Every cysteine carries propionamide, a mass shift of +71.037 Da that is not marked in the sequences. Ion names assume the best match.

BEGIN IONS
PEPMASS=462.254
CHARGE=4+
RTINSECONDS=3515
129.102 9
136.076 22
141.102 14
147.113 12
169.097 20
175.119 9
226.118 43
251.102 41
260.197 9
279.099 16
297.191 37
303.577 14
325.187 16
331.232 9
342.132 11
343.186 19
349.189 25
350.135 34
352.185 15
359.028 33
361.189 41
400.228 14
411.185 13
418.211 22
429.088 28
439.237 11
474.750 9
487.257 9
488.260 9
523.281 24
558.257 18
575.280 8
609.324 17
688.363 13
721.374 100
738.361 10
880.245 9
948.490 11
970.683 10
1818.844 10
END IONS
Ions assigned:
175.119,y1
400.228,y3
487.257,y4
721.374,y6
361.189,y6++
439.237,y8++
948.490,y9
474.750,y9++
523.281,y10++
349.189,y10+++
575.280,b5
688.363,b6
352.185,y6-H2O++
411.185,b4-NH3
558.257,b5-NH3
141.102,internal PA-CO
169.097,internal PA
226.118,internal PQ
325.187,internal PAGV
Top hit: QGEIFLLPAGVPHSPQR (very high)
Modified residues: none
Elemental formula: C84H132N24O23
Intensity explained: 52%
Protein match: 3-hydroxyanthranilate 3,4-dioxygenase (HAAO, Q0VCA8)
Taxon: Bos taurus
Observed mass: 1844.987 Da

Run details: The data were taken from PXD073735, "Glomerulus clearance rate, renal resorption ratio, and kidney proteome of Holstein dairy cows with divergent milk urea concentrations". The sample analysed here came from Bos taurus. Proteolysis: trypsin. The instrument used was Q Exactive HF.